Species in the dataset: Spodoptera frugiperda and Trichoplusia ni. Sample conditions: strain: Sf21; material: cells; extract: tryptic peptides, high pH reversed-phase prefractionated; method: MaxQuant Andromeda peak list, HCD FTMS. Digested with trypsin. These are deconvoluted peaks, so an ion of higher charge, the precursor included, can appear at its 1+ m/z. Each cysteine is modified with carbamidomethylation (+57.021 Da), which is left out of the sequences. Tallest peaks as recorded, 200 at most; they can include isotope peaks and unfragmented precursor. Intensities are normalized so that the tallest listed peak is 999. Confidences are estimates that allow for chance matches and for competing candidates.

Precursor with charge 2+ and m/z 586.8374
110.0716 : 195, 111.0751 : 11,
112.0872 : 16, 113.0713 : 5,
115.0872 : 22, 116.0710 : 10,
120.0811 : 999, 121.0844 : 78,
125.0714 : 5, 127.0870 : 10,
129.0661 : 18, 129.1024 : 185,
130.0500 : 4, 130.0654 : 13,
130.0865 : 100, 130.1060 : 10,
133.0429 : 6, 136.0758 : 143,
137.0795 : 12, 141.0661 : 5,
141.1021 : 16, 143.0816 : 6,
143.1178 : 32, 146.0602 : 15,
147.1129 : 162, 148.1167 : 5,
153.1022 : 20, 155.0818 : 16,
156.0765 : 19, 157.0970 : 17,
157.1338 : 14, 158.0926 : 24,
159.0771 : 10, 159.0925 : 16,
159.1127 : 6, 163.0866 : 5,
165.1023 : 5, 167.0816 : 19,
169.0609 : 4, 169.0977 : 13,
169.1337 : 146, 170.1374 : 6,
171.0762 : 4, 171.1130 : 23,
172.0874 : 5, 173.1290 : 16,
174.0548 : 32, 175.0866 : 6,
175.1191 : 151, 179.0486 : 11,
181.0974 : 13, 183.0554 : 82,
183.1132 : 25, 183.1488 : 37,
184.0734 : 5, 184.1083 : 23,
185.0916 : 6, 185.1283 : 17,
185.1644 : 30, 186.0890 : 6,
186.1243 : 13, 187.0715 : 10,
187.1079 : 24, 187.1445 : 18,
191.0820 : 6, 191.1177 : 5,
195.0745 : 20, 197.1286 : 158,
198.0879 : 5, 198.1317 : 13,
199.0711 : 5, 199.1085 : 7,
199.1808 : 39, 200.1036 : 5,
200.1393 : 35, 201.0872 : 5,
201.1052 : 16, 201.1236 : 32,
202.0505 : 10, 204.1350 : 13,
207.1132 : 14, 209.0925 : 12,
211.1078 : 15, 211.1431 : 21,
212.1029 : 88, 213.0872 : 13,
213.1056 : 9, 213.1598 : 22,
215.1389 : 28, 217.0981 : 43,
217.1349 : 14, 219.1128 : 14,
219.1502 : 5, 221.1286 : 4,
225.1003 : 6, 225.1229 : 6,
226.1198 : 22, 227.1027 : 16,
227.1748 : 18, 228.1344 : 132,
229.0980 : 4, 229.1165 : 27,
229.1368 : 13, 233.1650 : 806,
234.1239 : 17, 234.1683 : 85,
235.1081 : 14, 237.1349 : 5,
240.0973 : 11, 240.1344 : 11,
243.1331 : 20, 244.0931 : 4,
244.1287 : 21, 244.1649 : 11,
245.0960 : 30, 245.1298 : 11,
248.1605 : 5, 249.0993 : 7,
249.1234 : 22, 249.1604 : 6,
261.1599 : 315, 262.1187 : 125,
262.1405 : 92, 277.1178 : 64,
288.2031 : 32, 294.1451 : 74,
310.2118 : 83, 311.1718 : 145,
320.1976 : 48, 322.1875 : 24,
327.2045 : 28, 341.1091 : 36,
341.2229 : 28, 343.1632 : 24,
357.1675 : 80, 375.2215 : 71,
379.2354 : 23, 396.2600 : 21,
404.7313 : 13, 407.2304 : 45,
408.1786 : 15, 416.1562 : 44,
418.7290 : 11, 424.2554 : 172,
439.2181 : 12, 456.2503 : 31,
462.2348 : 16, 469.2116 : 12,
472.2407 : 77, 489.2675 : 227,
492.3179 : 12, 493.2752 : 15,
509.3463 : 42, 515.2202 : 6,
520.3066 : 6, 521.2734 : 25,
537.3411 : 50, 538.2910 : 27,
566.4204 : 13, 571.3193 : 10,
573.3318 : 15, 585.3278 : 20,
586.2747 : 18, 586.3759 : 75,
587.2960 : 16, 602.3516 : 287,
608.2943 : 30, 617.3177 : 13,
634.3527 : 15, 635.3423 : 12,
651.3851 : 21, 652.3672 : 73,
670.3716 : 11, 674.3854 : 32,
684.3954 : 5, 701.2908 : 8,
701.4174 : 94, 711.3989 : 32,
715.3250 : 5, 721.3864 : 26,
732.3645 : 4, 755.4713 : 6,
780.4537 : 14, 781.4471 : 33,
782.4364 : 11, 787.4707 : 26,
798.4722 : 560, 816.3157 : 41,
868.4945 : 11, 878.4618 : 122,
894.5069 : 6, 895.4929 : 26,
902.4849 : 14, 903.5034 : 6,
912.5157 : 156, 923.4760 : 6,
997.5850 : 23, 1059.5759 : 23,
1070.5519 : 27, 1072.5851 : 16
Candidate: LFNPVLNLDK
P(correct): 0.99
PTMs: none
Formula: C55H89N13O15
Error: +0.1 ppm
Intensity explained: 64%
Bonds covered: 9 of 9
Neutral mass: 1171.660 Da
Stretches of unproven order: none
Fragment ions:
* 120.0811 = imm. F
* 233.1650 = a2
* 798.4722 = y7
* 261.1599 = b2
* 602.3516 = y5
* 489.2675 = y4
* 129.1024 = y1-H2O
* 424.2554 = internal NPVL
* 147.1129 = y1
* 197.1286 = internal PV
* 912.5157 = y8
* 169.1337 = internal PV-CO
* 311.1718 = internal NPV
* 228.1344 = internal LN
* 262.1187 = internal FN
* 130.0865 = y1-NH3
* 701.4174 = y6
* 262.1405 = y2
* 212.1029 = internal NP
* 234.1683 = a2 13C
* 310.2118 = internal PVL
* 121.0844 = imm. F 13C
* 472.2407 = y4-NH3
* 652.3672 = internal PVLNLD
* 375.2215 = y3
* 537.3411 = internal PVLNL
* 200.1393 = internal LN-CO
* 781.4471 = y7-NH3
* 201.1236 = internal LD-CO
* 185.1644 = internal VL-CO
* 327.2045 = internal VLN
* 229.1165 = internal LD
* 895.4929 = y8-NH3
* 343.1632 = internal NLD
* 184.1083 = internal NP-CO
* 1059.5759 = y9
* 213.1598 = internal VL
* 244.1287 = y2-H2O
* 234.1239 = internal FN-CO
* 198.1317 = internal PV 13C
* 229.1368 = internal LN 13C
* 571.3193 = b5
* 213.1056 = internal NP 13C
* 894.5069 = b8-NH3
* 170.1374 = internal PV-CO 13C
* 148.1167 = y1 13C